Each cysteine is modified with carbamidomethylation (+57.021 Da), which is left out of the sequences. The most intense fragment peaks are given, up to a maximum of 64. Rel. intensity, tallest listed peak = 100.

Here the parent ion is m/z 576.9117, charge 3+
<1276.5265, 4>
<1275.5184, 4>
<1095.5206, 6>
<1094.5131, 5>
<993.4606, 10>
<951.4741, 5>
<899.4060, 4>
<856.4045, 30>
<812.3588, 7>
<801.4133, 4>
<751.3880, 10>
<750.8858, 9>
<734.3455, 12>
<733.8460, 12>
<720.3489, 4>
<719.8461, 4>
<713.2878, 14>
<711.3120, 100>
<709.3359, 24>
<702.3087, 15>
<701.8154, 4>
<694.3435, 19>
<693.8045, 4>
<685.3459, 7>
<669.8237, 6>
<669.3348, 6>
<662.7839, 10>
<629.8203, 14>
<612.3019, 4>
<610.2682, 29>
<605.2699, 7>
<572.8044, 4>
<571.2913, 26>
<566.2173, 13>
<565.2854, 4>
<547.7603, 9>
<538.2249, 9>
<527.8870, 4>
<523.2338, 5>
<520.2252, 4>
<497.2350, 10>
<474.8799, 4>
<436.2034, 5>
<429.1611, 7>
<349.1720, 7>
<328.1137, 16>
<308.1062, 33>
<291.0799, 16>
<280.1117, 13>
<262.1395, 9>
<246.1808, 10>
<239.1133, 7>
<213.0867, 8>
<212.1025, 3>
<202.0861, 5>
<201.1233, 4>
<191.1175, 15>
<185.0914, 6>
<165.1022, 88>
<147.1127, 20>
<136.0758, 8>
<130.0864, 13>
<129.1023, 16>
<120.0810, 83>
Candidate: FCPDDTHFVSSSSDK
Assignment confidence: 0.99
Explained intensity: 62%; Order taken from the database: none
Fragment annotation:
711.3120  y13(2+)
120.0810  imm(F)
308.1062  b2
856.4045  y8
610.2682  y6
709.3359  y7
147.1127  y1
129.1023  y1-18
328.1137  internal PDD
702.3087  y13-18(2+)
713.2878  internal PDDTHF
566.2173  internal PDDTH
280.1117  a2
130.0864  y1-17
993.4606  y9
497.2350  y9(2+)
662.7839  y12(2+)
547.7603  y10(2+)
262.1395  y2
213.0867  internal PD
605.2699  y11(2+)
349.1720  y3
239.1133  internal TH
429.1611  internal PDDT
185.0914  internal PD-28
1095.5206  y10 13C
523.2338  y5
436.2034  y4
1094.5131  y10
527.8870  y14(3+)
1276.5265  b11-18 13C
1275.5184  b11-18

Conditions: Taxon: Homo sapiens. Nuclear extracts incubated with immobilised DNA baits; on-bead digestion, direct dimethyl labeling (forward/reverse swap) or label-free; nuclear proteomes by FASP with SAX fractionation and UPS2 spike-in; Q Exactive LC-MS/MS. The sample: material: peripheral blood mononuclear cell nuclear extract; treatment: none (nuclear proteome); extract: nuclear extract, FASP digest; method: label-free, SAX fractionation; fraction: SAX pH 6. Spectra were acquired by HCD fragmentation.